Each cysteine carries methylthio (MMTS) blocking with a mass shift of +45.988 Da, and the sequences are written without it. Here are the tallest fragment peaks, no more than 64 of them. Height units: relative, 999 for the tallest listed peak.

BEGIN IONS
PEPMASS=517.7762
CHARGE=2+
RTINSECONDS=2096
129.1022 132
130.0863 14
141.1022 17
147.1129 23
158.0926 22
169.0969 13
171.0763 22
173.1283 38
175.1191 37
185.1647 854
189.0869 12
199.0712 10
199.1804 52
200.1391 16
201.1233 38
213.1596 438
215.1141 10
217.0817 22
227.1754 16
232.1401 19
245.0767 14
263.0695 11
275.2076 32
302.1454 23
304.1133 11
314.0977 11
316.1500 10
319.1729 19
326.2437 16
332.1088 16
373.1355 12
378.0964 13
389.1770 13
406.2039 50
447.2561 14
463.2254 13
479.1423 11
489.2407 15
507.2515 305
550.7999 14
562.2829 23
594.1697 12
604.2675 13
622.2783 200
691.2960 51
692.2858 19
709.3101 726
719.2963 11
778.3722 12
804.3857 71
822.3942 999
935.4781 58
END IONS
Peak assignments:
158.0926	y1-NH3
171.0763	internal-TS-H2O
173.1283	internal-IS-CO
175.1191	y1
185.1647	a2
189.0869	internal-TS
199.0712	internal-DT-H2O
199.1804	internal-II-CO
201.1233	internal-IS
213.1596	b2
215.1141	y2-NH3
217.0817	internal-DT
227.1754	internal-II
232.1401	y2
302.1454	y3-NH3
304.1133	internal-SDT
316.1500	internal-ISD
319.1729	y3
326.2437	b3
389.1770	y4-NH3
406.2039	y4
489.2407	y5-H2O
507.2515	y5
604.2675	y6-H2O
622.2783	y6
691.2960	y7-H2O
692.2858	y7-NH3
709.3101	y7
804.3857	y8-H2O
822.3942	y8
935.4781	y9
Assignment: VIISDTSSGR
Match confidence: 99%
Formula: C42H75N13O17
Calculated monoisotopic mass: 1033.5404 Da
Error: -2.5 ppm
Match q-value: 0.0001
Measured neutral mass: 1033.538 Da
Order not shown by the fragments: none

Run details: The sample was obtained from Marchantia polymorpha. The digestion used trypsin. Precursors were fragmented using HCD; instrument: Orbitrap Exploris 480.